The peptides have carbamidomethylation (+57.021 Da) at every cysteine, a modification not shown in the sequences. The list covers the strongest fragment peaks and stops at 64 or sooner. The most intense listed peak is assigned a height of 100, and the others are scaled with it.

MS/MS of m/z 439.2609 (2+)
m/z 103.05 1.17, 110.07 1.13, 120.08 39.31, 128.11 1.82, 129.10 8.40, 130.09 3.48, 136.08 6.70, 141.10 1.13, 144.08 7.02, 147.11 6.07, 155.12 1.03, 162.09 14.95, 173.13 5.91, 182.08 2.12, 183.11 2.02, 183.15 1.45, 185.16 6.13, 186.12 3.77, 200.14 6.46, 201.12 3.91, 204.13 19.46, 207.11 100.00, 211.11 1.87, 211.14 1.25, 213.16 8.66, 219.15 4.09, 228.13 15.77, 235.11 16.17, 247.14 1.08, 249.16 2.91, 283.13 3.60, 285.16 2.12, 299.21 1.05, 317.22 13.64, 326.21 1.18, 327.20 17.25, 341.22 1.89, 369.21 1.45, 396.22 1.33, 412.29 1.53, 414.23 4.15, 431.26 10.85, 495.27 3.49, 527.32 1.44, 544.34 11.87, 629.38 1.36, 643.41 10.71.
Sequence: SFVLNLGK, confident, 99%
Modified residues: none; Formula: C41H68N10O11; Monoisotopic mass: 876.5069 Da; Precursor mass error: +0.4 ppm; Matched intensity: 82%
Assigned peaks: a2 = 207.11 | imm(F) = 120.08 | y2 = 204.13 | int VLN = 327.20 | b2 = 235.11 | int LN = 228.13 | y3 = 317.22 | y5 = 544.34 | y4 = 431.26 | y6 = 643.41 | int VL = 213.16 | y1-H2O = 129.10 | int LN-CO = 200.14 | int VL-CO = 185.16 | y1 = 147.11 | y4-NH3 = 414.23 | int FV-CO = 219.15 | y2-H2O = 186.12 | y1-NH3 = 130.09 | int NLG = 285.16 | int LNL = 341.22 | y5-NH3 = 527.32 | int FV = 247.14 | y3-H2O = 299.21

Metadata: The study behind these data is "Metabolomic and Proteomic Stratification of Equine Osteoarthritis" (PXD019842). Sample organism: Equus caballus. Sample details: material: synovial fluid; extract: ProteoMiner depleted. Digested with trypsin. Which instrument? Q Exactive.